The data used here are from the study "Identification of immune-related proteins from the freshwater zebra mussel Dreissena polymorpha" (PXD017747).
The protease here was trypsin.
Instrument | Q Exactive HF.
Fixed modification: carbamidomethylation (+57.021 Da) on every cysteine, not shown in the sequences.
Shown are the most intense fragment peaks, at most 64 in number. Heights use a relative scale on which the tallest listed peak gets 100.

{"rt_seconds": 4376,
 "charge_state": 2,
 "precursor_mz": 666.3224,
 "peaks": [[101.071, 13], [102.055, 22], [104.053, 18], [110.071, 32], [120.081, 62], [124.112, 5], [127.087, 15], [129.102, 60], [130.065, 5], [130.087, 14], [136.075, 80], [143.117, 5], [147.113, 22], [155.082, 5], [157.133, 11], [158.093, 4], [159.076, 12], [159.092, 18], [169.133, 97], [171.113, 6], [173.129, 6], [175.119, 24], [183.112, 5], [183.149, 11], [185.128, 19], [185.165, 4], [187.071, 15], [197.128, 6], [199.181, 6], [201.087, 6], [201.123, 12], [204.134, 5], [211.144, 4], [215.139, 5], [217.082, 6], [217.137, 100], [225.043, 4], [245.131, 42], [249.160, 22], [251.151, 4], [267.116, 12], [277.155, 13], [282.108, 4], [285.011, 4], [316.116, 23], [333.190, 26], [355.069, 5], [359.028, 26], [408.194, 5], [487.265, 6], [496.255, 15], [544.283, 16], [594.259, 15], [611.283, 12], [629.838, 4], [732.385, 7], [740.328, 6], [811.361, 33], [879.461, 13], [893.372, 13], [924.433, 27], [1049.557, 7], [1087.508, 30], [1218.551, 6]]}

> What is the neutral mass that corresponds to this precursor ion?
Result 1330.630 Da; calc: (m/z − 1.00728) × 2.

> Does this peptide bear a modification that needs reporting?
No.

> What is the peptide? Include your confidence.
IMYLAEDYWK - 0.99

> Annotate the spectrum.
102.055 [Imm-E], 104.053 [Imm-M], 129.102 [y1-H2O], 130.087 [y1-NH3], 136.075 [Imm-Y], 147.113 [y1], 157.133 [internal-LA-CO], 159.092 [Imm-W], 185.128 [internal-LA], 201.087 [internal-AE], 217.137 [a2], 245.131 [b2], 249.160 [internal-YL-CO], 277.155 [internal-YL], 316.116 [internal-AED], 333.190 [y2], 408.194 [b3], 496.255 [y3], 594.259 [y4-NH3], 611.283 [y4], 740.328 [y5], 811.361 [y6], 924.433 [y7], 1087.508 [y8], 1218.551 [y9]